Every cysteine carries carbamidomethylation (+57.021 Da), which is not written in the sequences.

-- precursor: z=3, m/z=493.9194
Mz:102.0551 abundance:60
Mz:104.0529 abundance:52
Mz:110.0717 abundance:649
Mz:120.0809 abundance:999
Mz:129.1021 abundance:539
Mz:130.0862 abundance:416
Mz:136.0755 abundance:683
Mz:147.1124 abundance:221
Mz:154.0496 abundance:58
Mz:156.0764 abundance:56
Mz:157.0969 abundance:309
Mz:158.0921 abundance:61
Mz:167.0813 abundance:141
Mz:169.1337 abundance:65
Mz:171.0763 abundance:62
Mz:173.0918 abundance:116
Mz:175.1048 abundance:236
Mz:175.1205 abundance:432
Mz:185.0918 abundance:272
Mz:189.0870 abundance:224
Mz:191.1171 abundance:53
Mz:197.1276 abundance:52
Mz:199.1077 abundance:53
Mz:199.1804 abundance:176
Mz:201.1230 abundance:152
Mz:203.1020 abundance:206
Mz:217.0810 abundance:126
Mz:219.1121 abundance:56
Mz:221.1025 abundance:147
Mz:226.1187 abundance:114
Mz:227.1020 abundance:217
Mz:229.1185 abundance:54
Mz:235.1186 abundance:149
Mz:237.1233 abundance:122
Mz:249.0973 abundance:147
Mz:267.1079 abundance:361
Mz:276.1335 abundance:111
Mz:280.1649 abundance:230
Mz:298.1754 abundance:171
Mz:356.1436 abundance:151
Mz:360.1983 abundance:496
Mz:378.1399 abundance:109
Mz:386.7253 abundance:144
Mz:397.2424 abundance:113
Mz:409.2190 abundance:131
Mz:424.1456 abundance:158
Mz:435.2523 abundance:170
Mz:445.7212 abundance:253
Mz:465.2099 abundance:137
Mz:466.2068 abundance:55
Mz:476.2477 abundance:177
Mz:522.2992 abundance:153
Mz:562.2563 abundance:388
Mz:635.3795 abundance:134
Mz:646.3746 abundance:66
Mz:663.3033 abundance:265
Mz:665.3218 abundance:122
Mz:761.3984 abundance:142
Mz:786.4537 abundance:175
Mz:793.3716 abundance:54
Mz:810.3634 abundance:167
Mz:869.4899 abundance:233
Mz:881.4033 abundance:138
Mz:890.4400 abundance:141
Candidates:
#1 TTPSIVAFTSDGQR [0.99]
Elemental formula: C63H102N18O23
Monoisotopic mass: 1478.7365 Da
Species: Toxoplasma gondii
Assignments:
Mz:102.0551 abundance:60 id:unassigned
Mz:104.0529 abundance:52 id:unassigned
Mz:110.0717 abundance:649 id:unassigned
Mz:120.0809 abundance:999 id:imm F
Mz:129.1021 abundance:539 id:unassigned
Mz:130.0862 abundance:416 id:unassigned
Mz:136.0755 abundance:683 id:unassigned
Mz:147.1124 abundance:221 id:unassigned
Mz:154.0496 abundance:58 id:unassigned
Mz:156.0764 abundance:56 id:unassigned
Mz:157.0969 abundance:309 id:unassigned
Mz:158.0921 abundance:61 id:y1-NH3
Mz:167.0813 abundance:141 id:unassigned
Mz:169.1337 abundance:65 id:unassigned
Mz:171.0763 abundance:62 id:unassigned
Mz:173.0918 abundance:116 id:unassigned
Mz:175.1048 abundance:236 id:a2
Mz:175.1205 abundance:432 id:y1
Mz:185.0918 abundance:272 id:b2-H2O
Mz:189.0870 abundance:224 id:unassigned
Mz:191.1171 abundance:53 id:unassigned
Mz:197.1276 abundance:52 id:unassigned
Mz:199.1077 abundance:53 id:unassigned
Mz:199.1804 abundance:176 id:unassigned
Mz:201.1230 abundance:152 id:unassigned
Mz:203.1020 abundance:206 id:b2
Mz:217.0810 abundance:126 id:unassigned
Mz:219.1121 abundance:56 id:unassigned
Mz:221.1025 abundance:147 id:unassigned
Mz:226.1187 abundance:114 id:unassigned
Mz:227.1020 abundance:217 id:unassigned
Mz:229.1185 abundance:54 id:unassigned
Mz:235.1186 abundance:149 id:unassigned
Mz:237.1233 abundance:122 id:unassigned
Mz:249.0973 abundance:147 id:unassigned
Mz:267.1079 abundance:361 id:unassigned
Mz:276.1335 abundance:111 id:unassigned
Mz:280.1649 abundance:230 id:int. PSI-H2O
Mz:298.1754 abundance:171 id:int. PSI
Mz:356.1436 abundance:151 id:unassigned
Mz:360.1983 abundance:496 id:y3
Mz:378.1399 abundance:109 id:unassigned
Mz:386.7253 abundance:144 id:unassigned
Mz:397.2424 abundance:113 id:int. PSIV
Mz:409.2190 abundance:131 id:unassigned
Mz:424.1456 abundance:158 id:unassigned
Mz:435.2523 abundance:170 id:unassigned
Mz:445.7212 abundance:253 id:unassigned
Mz:465.2099 abundance:137 id:unassigned
Mz:466.2068 abundance:55 id:unassigned
Mz:476.2477 abundance:177 id:unassigned
Mz:522.2992 abundance:153 id:unassigned
Mz:562.2563 abundance:388 id:y5
Mz:635.3795 abundance:134 id:unassigned
Mz:646.3746 abundance:66 id:unassigned
Mz:663.3033 abundance:265 id:y6
Mz:665.3218 abundance:122 id:unassigned
Mz:761.3984 abundance:142 id:unassigned
Mz:786.4537 abundance:175 id:unassigned
Mz:793.3716 abundance:54 id:unassigned
Mz:810.3634 abundance:167 id:y7
Mz:869.4899 abundance:233 id:unassigned
Mz:881.4033 abundance:138 id:y8
Mz:890.4400 abundance:141 id:unassigned

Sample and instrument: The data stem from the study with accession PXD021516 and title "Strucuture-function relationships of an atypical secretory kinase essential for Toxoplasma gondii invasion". The sample derives from Toxoplasma gondii GT1. Protease used: trypsin. Instrument of acquisition: Q Exactive Plus.